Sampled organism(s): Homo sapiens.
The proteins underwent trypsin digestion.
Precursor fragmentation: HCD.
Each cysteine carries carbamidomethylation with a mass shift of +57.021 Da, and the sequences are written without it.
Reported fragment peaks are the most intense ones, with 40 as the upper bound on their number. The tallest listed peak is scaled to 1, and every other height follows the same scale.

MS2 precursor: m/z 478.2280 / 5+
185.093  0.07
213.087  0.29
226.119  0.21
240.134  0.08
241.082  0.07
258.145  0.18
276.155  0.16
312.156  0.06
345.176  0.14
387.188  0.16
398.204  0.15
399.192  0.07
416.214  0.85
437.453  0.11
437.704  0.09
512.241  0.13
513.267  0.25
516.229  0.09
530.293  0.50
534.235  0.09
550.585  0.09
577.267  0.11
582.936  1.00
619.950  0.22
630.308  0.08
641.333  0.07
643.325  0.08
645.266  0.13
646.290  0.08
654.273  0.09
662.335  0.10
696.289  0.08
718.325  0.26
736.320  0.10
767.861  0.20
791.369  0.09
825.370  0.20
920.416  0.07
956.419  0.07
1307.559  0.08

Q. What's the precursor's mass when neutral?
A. The expression (m/z − 1.00728) × 5 evaluates to 2386.104 Da.

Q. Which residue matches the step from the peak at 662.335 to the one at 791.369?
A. Observed 129.034, residue mass 129.043, matched to glutamate (E).

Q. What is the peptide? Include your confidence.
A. KTDAPQPDVKEEEEEKEEEK
Probability: 99%
Not ruled out: none

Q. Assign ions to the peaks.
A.
276.155  y2+
534.235  y4+
662.335  y5+
791.369  y6+
920.416  y7+
1307.559  y10+
654.273  y10++
718.325  y11++
767.861  y12++
512.241  y12+++
825.370  y13++
550.585  y13+++
582.936  y14+++
345.176  b3+
416.214  b4+
513.267  b5+
641.333  b6+
258.145  y2-H2O+
387.188  y3-H2O+
516.229  y4-H2O+
645.266  y10-H2O++
398.204  b4-H2O+
399.192  b4-NH3+
312.156  b6-H2O++
185.093  internal PD-CO
213.087  internal PD
226.119  internal PQ